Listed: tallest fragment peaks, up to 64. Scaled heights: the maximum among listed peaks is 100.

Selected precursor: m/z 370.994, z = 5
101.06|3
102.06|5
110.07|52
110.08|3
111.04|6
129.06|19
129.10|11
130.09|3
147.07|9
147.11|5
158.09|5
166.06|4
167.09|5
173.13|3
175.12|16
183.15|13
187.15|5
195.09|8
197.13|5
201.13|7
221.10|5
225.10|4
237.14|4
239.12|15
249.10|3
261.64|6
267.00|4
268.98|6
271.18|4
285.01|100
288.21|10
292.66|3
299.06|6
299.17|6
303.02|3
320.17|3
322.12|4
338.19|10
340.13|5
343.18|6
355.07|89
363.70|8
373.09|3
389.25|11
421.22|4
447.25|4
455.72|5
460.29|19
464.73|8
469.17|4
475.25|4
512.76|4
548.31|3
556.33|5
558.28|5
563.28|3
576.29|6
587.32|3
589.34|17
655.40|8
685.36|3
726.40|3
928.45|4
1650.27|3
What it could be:
- THVTHHPISDHEATLR (confidence 50%)
- THVTHHPLSDHEATLR (confidence 50%)
The sequence fits with Ile and with Leu.
Neutral mass: 1849.934 Da
Assignments for the first candidate: 102.06 immonium E, 110.07 immonium H, 158.09 y(1)-NH3+, 175.12 y(1)+, 221.10 b(2)-H2O+, 239.12 b(2)+, 271.18 y(2)-NH3+, 288.21 y(2)+, 320.17 b(3)-H2O+, 322.12 SDH-H2O internal, 338.19 b(3)+, 340.13 SDH internal, 363.70 y(6)++, 389.25 y(3)+, 421.22 b(4)-H2O+, 455.72 y(8)-H2O++, 460.29 y(4)+, 464.73 y(8)++, 469.17 SDHE internal, 475.25 HVTH internal, 512.76 y(9)-NH3++, 558.28 b(5)-H2O+, 563.28 b(10)++, 576.29 b(5)+, 589.34 y(5)+, 726.40 y(6)+, 928.45 y(8)+

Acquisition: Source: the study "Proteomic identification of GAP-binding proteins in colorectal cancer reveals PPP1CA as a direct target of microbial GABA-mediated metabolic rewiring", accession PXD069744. organism=Homo sapiens. Conditions of this sample: strain: RKO; material: cell lysate; health: colorectal cancer; treatment: glyceraldehyde 3-phosphate. The proteins underwent trypsin digestion. Setup: Orbitrap Fusion Lumos, HCD.